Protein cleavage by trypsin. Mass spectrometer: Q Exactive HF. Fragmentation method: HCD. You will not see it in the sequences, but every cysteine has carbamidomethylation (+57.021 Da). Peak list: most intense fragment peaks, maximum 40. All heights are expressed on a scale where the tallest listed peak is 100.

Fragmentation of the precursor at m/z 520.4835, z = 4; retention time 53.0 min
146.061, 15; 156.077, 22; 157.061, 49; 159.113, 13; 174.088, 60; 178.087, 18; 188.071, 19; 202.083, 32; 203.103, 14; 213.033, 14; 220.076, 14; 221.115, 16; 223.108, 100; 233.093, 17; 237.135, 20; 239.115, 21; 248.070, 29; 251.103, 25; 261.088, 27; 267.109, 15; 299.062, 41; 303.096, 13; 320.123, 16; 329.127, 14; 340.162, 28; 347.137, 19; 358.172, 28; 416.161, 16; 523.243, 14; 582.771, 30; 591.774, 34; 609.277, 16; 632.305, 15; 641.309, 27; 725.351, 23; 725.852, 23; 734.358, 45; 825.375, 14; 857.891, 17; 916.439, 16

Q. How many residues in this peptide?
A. Its length is 18 residues.

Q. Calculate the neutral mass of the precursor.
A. By the relation M = (m/z − 1.00728) × 4, M is 2077.905 Da.

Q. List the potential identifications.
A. NSYSCSVVHEGLHNHHTT (99%)

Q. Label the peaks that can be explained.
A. 174.088 is a2, 202.083 is b2, 203.103 is y2-H2O, 220.076 is SC-CO internal, 221.115 is y2, 223.108 is SY-CO internal, 233.093 is SY-H2O internal, 237.135 is VH internal, 239.115 is y4-H2O++, 248.070 is SC internal, 251.103 is SY internal, 267.109 is HE internal, 340.162 is y3-H2O, 347.137 is b3-H2O, 358.172 is y3, 523.243 is y9++, 582.771 is y10-H2O++, 591.774 is y10++, 609.277 is y5, 632.305 is y11-H2O++, 641.309 is y11++, 725.351 is y13-H2O++, 725.852 is y13-NH3++, 734.358 is y13++, 857.891 is y15++, 916.439 is y8